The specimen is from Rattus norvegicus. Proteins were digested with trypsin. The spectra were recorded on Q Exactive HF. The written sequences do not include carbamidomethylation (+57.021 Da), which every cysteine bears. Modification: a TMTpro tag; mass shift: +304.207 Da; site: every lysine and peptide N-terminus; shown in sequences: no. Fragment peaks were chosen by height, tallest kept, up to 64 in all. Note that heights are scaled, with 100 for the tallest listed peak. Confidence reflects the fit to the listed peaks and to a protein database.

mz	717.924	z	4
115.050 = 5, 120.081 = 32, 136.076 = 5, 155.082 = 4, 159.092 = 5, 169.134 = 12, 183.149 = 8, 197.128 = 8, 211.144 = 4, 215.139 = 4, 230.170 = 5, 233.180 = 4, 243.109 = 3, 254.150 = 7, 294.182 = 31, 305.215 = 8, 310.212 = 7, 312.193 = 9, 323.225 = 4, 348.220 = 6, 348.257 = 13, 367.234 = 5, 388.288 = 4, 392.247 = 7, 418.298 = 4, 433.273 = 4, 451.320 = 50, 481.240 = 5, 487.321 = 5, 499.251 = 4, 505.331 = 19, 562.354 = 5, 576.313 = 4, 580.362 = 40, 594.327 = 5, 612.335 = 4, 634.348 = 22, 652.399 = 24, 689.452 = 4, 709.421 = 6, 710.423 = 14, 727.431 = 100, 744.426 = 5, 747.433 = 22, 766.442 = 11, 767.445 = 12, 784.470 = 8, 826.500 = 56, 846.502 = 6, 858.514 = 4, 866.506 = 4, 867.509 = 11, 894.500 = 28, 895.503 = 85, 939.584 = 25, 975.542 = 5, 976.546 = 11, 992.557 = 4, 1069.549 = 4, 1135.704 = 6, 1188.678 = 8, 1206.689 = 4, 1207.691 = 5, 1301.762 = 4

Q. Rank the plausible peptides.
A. SLFGGQPLTILGSTGPVLVFEK (very strong, 99%)

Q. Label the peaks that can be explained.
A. y1 (451.32); y2 (580.36); y3 (727.43); y4 (826.50); y5 (939.58); y7 (1135.70); b1 (392.25); b2 (505.33); b3 (652.40); b4 (709.42); b5 (766.44); b6 (894.50); y2-H2O (562.35); y12-NH3++ (767.45); b2-H2O (487.32); a6 (866.51); int. GG (115.05); int. GP (155.08); int. PV-CO (169.13); int. PL-CO (183.15); int. PV (197.13); int. PL (211.14); int. LT (215.14); int. GGQ (243.11); int. GPV (254.15); int. PLT-H2O (294.18); int. PVL (310.21); int. PLT (312.19); int. GPVL (367.23); imm(F) (120.08); intact tag (305.22)